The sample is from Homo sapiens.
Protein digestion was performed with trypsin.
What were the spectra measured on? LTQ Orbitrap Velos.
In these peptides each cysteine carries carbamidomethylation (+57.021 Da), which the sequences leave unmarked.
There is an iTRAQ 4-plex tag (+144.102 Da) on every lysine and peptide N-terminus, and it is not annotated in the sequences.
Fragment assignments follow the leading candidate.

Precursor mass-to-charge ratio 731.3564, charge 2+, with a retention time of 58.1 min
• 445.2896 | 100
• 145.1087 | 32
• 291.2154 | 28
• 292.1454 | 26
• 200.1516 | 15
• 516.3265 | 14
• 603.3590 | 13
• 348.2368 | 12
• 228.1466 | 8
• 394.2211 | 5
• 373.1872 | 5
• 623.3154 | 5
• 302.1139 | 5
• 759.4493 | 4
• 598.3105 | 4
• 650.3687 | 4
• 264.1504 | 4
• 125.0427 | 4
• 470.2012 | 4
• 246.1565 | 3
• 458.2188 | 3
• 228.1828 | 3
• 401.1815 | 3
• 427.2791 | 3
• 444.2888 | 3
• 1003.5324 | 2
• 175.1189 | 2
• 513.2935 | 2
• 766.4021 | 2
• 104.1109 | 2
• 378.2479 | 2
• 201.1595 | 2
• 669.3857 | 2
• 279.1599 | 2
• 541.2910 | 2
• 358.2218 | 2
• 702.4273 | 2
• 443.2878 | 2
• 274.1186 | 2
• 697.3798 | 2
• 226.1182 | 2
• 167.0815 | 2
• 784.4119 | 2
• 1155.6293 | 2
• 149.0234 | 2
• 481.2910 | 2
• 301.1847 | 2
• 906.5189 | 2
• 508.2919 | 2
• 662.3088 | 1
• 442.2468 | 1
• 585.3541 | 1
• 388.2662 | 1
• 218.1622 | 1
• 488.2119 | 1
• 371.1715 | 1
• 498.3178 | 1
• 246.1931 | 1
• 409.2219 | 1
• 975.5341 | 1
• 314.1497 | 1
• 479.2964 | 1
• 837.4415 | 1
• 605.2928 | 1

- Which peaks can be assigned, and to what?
  y1 +K: 291.2154
y2 +G: 348.2368
y3 +P: 445.2896
y4 +A: 516.3265
y5 +S: 603.3590
y6 +V: 702.4273
y7 +G: 759.4493
y8 +F: 906.5189
b1 +M[Oxidation]: 292.1454
y3-H2O: 427.2791
y4-H2O: 498.3178
y5-H2O: 585.3541
y9-H3PO4: 975.5341
b3-H3PO4: 458.2188
b4-H3PO4: 605.2928
b5-H3PO4: 662.3088
a1: 264.1504
int APG: 226.1182
cleaved tag: 145.1087

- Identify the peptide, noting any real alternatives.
  M[Oxidation]PS[Phospho]FGVSAPGK
Estimated confidence: very strong

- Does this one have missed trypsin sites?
  None present.